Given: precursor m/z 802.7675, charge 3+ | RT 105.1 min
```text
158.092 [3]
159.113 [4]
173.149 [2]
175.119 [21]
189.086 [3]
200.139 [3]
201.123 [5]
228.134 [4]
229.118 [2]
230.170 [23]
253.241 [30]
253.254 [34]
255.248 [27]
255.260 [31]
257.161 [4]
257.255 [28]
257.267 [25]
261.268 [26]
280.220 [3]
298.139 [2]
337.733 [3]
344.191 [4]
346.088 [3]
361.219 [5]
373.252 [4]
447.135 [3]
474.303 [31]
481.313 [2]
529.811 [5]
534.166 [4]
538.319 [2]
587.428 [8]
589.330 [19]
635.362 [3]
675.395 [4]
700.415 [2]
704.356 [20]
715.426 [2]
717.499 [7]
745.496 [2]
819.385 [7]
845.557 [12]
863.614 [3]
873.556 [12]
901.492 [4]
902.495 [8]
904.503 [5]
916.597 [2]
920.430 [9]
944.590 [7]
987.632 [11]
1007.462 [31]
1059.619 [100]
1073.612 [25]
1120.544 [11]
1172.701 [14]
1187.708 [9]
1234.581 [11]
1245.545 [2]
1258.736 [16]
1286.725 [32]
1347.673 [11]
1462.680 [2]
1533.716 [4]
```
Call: [+229.1629]-K[+229.1629]SAQADLNLSTDDDLSVR 0.99
PTMs: a TMT 6/10/11-plex tag on the N-terminus and a TMT 6/10/11-plex tag on K1
Calculated monoisotopic mass: 2405.2804 Da
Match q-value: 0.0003
Neutral mass: 2405.281 Da
Order not shown by the fragments: S16-V17
Annotation:
158.092  y1-NH3
175.119  y1
189.086  int. ST
200.139  int. LN-CO
201.123  int. LS
228.134  int. LN
229.118  int. DL
230.170  intact tag
257.161  y2-NH3
337.733  b2 2+
344.191  y3-NH3
346.088  int. DDD
361.219  y3
373.252  b3 2+
447.135  int. TDDD
474.303  y4
587.428  b1
589.330  y5
635.362  b8-NH3 2+
700.415  b9 2+
704.356  y6
717.499  a3
745.496  b3
819.385  y7
845.557  a4
873.556  b4
916.597  a5
920.430  y8
944.590  b5
1007.462  y9
1059.619  b6
1120.544  y10
1172.701  b7
1234.581  y11
1347.673  y12

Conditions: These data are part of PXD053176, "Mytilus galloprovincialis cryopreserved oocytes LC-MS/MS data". Sampled organism(s): Mytilus galloprovincialis. Recorded for this sample: material: oocytes; multiplexed conditions: seawater control, DMSO 1.5 M, ethylene glycol 1.5 M, each cryoprotectant with flash freezing or monitored slow freezing; fraction: 3. Digested with trypsin. The mass spectrometer used for acquisition was LTQ Orbitrap Elite.